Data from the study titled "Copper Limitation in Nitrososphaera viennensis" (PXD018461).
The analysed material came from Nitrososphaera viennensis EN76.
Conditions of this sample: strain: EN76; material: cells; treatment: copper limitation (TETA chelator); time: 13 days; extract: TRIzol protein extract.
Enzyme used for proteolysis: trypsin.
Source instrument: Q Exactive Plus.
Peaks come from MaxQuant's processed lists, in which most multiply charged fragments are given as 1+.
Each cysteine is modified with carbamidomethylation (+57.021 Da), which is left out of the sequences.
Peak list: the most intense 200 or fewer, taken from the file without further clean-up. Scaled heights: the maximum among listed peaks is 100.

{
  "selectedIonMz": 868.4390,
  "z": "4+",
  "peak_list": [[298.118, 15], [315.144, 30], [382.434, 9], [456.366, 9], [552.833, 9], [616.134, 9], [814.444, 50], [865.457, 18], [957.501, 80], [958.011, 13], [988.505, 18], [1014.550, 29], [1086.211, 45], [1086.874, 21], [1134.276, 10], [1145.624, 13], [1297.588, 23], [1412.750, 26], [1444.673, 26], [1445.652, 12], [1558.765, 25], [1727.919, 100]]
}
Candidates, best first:
#1 TLEMYRPDFSGFLWTTILCLDNRNPAIAR [60%]
#2 anything else [40%]
Peaks accounted for:
y16^2+	957.50
y16^2+ iso1	958.01
y27^3+	1086.21
b11	1297.59
y12	1412.75
b12	1444.67
y15	1727.92